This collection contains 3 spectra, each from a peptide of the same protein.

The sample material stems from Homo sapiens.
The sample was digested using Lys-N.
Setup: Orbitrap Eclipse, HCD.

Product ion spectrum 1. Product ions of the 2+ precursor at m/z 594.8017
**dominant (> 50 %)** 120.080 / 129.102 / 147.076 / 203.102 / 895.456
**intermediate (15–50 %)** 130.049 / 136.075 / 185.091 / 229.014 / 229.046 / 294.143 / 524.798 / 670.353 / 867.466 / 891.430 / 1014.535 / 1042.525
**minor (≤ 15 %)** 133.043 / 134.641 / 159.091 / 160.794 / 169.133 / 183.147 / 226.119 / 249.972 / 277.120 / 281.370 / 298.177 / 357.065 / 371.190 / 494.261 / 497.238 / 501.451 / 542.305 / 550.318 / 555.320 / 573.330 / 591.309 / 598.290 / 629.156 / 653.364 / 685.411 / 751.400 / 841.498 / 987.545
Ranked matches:
  [Acetyl]-AALTRDPQFQ, probability 99%
Fragment ions: 120.08 Imm-F | 895.46 b8 | 147.08 y1 | 294.14 y2 | 670.35 b6 | 867.47 a8 | 891.43 y7 | 130.05 y1-NH3 | 1014.54 a9 | 185.09 b2 | 1042.53 b9 | 226.12 int(PQ) | 555.32 b5 | 277.12 y2-NH3 | 298.18 b3

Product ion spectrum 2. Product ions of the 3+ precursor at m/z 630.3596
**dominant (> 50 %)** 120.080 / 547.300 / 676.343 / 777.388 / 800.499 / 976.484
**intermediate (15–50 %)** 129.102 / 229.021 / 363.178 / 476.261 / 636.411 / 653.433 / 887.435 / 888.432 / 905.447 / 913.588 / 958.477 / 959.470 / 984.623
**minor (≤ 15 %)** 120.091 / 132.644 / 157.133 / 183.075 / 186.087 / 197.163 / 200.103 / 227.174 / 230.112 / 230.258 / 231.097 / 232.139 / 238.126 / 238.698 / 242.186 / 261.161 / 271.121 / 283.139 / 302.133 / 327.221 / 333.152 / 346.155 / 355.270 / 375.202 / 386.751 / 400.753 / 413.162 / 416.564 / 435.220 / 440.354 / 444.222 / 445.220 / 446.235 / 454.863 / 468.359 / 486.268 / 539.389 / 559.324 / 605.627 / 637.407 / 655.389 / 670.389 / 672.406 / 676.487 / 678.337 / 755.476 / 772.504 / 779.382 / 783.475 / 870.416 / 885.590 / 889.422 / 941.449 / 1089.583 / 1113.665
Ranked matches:
  KILLANFLAQTEALMRG, probability 99%
Fragment ions: 777.39 y7 | 120.08 Imm-F | 800.50 b7 | 547.30 y5 | 676.34 y6 | 976.48 y9 | 905.45 y8 | 653.43 b6 | 476.26 y4 | 913.59 b8 | 363.18 y3 | 636.41 b6-NH3 | 888.43 y8-NH3 | 984.62 b9 | 959.47 y9-NH3 | 887.44 y8-H2O | 958.48 y9-H2O | 783.48 b7-NH3 | 539.39 b5 | 444.22 y8-H2O++ | 200.10 int(AQ) | 772.50 a7 | 446.24 int(LANF) | 468.36 b4 | 231.10 int(TE) | 227.17 int(IL) | 346.16 y3-NH3 | 186.09 int(AN) | 232.14 y2 | 885.59 a8 | 1089.58 y10 | 355.27 b3 | 333.15 int(ANF) | 375.20 int(NFL) | 302.13 int(TEA) | 400.75 b7++ | 440.35 a4 | 242.19 b2 | 327.22 b6++ | 230.11 int(QT) | 261.16 int(FL)

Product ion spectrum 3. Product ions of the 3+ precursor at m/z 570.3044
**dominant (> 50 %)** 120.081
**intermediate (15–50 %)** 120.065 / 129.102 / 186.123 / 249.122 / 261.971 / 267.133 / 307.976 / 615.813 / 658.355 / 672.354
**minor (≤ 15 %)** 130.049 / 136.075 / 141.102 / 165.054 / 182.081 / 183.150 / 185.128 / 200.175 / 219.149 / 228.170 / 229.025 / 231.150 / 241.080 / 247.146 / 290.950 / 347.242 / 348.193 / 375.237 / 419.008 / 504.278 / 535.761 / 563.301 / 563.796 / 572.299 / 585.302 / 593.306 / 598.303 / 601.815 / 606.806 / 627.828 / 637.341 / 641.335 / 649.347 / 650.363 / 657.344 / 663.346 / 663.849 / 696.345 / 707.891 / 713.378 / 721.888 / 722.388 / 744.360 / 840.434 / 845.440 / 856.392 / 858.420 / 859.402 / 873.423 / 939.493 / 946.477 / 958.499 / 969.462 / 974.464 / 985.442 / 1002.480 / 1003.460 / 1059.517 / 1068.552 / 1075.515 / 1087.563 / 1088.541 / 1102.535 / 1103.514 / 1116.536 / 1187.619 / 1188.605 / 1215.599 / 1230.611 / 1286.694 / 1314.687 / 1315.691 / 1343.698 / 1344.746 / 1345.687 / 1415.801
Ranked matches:
  KVFEGNRPTNSIVFT, probability 99%
Fragment ions: 120.08 Imm-F | 615.81 b11++ | 672.35 b12++ | 120.07 y1 | 249.12 y2-H2O | 267.13 y2 | 606.81 b11-H2O++ | 722.39 b13++ iso1 | 721.89 b13++ | 1187.62 y11-H2O | 572.30 b10++ | 1188.61 y11-NH3 | 228.17 b2 | 200.18 a2 | 348.19 y3-H2O | 1230.61 b11 | 1343.70 b12 | 713.38 b13-NH3++ | 375.24 b3 | 504.28 b4 | 347.24 a3

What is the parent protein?
Glucose-6-phosphate isomerase (GPI, P06744).

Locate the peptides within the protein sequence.
AALTRDPQFQ (2-11), KILLANFLAQTEALMRG (423-439), KVFEGNRPTNSIVFT (466-480).

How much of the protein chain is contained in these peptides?
Of 558 residues, they cover 42 (8%).